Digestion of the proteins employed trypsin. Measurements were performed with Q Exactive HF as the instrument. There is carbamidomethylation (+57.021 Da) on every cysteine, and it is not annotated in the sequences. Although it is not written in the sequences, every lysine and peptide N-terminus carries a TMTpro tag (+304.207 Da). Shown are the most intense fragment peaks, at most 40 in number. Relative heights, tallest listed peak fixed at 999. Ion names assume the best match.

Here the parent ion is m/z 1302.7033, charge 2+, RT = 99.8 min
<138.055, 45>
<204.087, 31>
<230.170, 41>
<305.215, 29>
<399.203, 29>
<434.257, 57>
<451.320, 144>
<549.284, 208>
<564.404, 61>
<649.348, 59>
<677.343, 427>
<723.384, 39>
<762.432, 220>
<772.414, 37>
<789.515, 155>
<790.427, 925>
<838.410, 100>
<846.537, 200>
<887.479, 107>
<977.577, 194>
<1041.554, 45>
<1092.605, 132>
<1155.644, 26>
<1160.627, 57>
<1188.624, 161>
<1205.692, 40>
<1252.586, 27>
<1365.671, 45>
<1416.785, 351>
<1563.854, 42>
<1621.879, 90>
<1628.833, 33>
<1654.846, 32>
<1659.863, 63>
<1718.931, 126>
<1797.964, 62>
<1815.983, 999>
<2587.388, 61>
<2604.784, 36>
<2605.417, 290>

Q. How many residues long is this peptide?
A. 18 residues long.

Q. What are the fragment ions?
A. 451.32 y1 +K; 564.40 y2 +L; 789.52 y4 +PQ; 846.54 y5 +G; 977.58 y6 +M; 1092.61 y7 +D; 1205.69 y8 +I; 1416.79 y10 +PN; 1563.85 y11 +F; 434.26 b1 +E; 549.28 b2 +D; 677.34 b3 +Q; 790.43 b4 +L; 887.48 b5 +P; 1041.55 b7 +PG; 1188.62 b8 +F; 1797.96 y14-NH3; 772.41 b4-H2O; 649.35 a3; 762.43 a4; 1160.63 a8; 399.20 PPGF internal; 305.22 intact tag

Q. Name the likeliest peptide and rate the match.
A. EDQLPPGFPNIDMGPQLK
Confidence: 99%

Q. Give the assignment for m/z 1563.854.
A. The peak at m/z 1563.854 is assigned to y11, which represents the last 11 residues (FPNIDMGPQLK), charge 1+.